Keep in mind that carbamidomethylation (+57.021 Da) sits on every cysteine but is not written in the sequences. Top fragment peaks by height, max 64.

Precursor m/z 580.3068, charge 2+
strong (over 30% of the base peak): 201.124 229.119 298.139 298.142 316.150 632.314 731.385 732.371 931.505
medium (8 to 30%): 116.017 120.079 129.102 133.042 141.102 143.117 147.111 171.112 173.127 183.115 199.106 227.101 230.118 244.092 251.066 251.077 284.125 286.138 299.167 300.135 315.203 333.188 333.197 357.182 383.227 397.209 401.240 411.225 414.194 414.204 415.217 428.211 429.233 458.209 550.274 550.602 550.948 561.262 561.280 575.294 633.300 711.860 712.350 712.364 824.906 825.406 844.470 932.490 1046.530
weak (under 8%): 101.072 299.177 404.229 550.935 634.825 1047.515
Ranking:
1. LDSIVGGNAWK (prob. 99%)
Modifications: none
Theoretical neutral mass: 1158.6033 Da
Mass error: -3.7 ppm
Bond coverage: 9 of 10
Observed mass: 1158.599 Da
Residues whose order the peaks leave open: G7-N8
Peak labels: 147.11: y1, 333.19: y2, 404.23: y3, 575.29: y5, 632.31: y6, 731.39: y7, 844.47: y8, 931.51: y9, 1046.53: y10, 229.12: b2, 316.15: b3, 429.23: b4, 129.10: y1-H2O, 298.14: b3-H2O, 411.23: b4-H2O, 201.12: a2, 401.24: a4, 300.14: internal-GGNA, 415.22: internal-DSIV, 230.12: b2 M+1

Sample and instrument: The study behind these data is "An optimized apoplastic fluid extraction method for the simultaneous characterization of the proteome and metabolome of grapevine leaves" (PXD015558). The sample was taken from Vitis vinifera. Recorded for this sample: material: leaf apoplastic fluid; extract: apoplastic proteins, methanol/ammonium acetate precipitated, in-gel trypsin digest. The enzyme used for digestion was trypsin. Mass spectrometer used: TripleTOF 6600.